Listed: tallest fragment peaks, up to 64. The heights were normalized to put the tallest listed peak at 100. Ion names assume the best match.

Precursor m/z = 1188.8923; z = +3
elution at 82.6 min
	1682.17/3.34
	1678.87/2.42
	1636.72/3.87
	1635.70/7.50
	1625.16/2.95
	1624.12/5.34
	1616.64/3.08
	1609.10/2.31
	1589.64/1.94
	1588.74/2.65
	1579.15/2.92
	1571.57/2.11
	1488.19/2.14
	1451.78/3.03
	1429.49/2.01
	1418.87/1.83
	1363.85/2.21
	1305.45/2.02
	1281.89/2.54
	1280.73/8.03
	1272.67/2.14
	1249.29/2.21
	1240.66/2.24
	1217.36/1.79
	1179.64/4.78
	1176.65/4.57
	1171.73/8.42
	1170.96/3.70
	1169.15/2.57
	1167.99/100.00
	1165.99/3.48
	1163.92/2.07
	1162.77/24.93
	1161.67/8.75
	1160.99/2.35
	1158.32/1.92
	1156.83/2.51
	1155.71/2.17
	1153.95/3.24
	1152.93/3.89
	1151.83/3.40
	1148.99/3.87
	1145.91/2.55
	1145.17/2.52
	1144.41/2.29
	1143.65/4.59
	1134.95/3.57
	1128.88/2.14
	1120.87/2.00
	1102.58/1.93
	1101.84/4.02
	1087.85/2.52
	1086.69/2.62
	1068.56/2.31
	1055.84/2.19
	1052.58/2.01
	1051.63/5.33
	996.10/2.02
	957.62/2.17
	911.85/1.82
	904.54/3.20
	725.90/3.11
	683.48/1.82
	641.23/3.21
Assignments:
904.54,b7
957.62,y8
1051.63,b8
1052.58,b8 M+1
1068.56,y9-H2O
1101.84,y19 2+
1145.17,y20 2+
1161.67,b9-H2O
1162.77,b9-NH3
1163.92,b9-NH3 M+1
1179.64,b9
1280.73,y10
1281.89,y10 M+1
1363.85,b11
Best hit: FRC(cam)PETLFQPSFIGM(ox)ESAGIH(cam)ETTYNSIMK (20%) / FRC(cam)PETLFQPSFIGM(ox)ESAGIHE(cam)TTYNSIMK (10%)
Neutral mass: 3563.655 Da

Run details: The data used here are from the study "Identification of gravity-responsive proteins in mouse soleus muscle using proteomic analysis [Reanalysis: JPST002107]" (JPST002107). Sample: Mus musculus. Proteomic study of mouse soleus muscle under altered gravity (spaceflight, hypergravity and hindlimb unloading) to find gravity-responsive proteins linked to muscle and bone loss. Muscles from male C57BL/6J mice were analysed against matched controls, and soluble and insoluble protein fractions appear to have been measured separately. Protease used: trypsin. Instrument used: LTQ Orbitrap Elite. Fragment m/z values are accurate only to about 0.5.